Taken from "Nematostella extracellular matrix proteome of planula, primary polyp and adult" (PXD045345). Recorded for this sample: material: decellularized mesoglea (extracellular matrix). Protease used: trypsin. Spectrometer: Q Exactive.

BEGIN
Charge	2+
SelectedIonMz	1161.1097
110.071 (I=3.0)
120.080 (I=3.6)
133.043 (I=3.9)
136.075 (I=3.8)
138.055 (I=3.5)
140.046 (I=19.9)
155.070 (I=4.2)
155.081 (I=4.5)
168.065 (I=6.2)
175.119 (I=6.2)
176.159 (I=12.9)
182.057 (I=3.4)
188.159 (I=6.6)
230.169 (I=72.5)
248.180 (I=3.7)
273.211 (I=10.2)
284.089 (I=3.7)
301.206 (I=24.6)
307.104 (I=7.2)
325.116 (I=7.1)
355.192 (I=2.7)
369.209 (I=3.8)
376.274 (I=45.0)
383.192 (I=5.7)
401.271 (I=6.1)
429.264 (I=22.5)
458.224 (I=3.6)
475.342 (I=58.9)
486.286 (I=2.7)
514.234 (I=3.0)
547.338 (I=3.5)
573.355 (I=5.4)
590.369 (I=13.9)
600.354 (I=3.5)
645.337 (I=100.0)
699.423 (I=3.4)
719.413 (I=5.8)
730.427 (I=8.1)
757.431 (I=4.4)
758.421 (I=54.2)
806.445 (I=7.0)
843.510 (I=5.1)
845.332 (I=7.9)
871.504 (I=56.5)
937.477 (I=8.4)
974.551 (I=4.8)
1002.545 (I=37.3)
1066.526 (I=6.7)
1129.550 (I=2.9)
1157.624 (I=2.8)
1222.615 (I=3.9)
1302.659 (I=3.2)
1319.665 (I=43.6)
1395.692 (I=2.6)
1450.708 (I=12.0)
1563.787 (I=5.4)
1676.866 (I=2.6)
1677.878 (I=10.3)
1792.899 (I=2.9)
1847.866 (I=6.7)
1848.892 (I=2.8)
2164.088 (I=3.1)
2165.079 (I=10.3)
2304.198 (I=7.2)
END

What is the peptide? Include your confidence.
[TMT6plex]-AQTDIIMPGVEMSEDVK[TMT6plex]
Reliability: 0.99

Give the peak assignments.
int PG at 155.08 | tag ion at 230.17 | a1 at 273.21 | b1 at 301.21 | y1 at 376.27 | int PGVE at 383.19 | a2 at 401.27 | b2 at 429.26 | int QTDI at 458.22 | y2 at 475.34 | int PGVEM at 514.23 | y3 at 590.37 | b4 at 645.34 | y4 at 719.41 | a5 at 730.43 | b5 at 758.42 | y5 at 806.45 | a6 at 843.51 | b6 at 871.50 | y6 at 937.48 | a7 at 974.55 | b7 at 1002.55 | y7 at 1066.53 | y9 at 1222.62 | y10 at 1319.67 | y11 at 1450.71 | y12 at 1563.79 | y13 at 1676.87

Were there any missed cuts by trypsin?
There are none.

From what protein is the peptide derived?
JmjC domain-containing protein (NEMVEDRAFT_v1g200049, A7RPA5), residues 374 to 390.

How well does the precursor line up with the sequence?
With a calculated m/z of 1161.1103, the error comes to -0.5 ppm.